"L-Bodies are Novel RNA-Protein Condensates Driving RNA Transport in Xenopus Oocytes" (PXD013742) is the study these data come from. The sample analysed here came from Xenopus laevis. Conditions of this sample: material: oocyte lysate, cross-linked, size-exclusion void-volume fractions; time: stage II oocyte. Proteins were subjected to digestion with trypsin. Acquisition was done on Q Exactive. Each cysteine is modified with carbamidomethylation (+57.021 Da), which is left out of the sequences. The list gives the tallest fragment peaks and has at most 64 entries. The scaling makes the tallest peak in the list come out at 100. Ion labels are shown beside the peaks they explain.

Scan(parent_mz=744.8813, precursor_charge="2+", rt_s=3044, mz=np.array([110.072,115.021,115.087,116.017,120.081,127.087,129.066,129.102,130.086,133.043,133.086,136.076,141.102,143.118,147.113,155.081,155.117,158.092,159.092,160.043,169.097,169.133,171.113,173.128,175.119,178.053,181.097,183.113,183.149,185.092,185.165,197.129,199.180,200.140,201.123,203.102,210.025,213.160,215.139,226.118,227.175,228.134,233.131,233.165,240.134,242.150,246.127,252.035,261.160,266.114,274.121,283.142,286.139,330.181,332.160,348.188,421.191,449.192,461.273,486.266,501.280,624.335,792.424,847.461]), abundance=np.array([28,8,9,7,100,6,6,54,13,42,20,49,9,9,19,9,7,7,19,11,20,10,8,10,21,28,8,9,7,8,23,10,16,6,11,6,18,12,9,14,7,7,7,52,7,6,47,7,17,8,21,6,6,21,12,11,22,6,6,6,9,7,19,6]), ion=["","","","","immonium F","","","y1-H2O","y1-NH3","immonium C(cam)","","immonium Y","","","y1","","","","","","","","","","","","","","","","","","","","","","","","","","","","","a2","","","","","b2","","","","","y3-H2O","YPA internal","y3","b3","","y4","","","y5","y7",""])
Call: FICIYPAYLNSK
Reliability: firm, 99%
Molecular formula: C71H105N15O18S
Monoisotopic mass: 1487.7483 Da
Precursor error: -0.2 ppm
Share of listed intensity explained: 44%
Bond coverage: 7 of 11
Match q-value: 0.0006
Neutral mass: 1487.748 Da
Residues whose order the peaks leave open: F1-I2, I4-Y5, P6-A7, N10-S11